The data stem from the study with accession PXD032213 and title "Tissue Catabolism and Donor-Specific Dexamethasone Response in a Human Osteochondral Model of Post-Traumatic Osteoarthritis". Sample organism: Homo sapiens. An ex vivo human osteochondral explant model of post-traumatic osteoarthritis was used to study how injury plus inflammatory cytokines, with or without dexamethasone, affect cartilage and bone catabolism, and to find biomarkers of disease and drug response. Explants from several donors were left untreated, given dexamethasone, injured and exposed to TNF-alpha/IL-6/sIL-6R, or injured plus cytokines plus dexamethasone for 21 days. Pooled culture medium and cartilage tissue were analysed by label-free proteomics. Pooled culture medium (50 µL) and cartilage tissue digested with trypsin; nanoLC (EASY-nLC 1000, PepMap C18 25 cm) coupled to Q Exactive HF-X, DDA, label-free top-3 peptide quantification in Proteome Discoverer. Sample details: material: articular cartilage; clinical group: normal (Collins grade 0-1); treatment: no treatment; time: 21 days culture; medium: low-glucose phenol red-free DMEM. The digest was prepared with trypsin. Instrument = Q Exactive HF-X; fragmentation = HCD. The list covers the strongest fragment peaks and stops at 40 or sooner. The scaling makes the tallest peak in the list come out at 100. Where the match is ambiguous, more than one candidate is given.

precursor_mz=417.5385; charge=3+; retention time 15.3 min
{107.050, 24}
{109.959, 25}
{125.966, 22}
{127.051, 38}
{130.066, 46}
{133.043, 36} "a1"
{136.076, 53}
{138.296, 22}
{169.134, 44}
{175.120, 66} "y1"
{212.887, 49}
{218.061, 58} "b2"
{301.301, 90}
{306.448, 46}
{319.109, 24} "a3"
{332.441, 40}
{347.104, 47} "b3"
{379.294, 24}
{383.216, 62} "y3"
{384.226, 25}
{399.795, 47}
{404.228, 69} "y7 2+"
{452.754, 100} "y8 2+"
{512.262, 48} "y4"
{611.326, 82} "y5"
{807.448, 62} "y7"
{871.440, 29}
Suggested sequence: C(cam)GEPPVVEHAR 0.99
Modified residues: carbamidomethylation on C1 | Chemical formula: C52H83N17O17S | Error: +5.0 ppm | Bond coverage: 7 of 10 | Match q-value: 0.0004 | Neutral mass: 1249.594 Da | Cleavage: one end was not made by the enzyme | Order taken from the database: C1-G2, P5-V6, H9-A10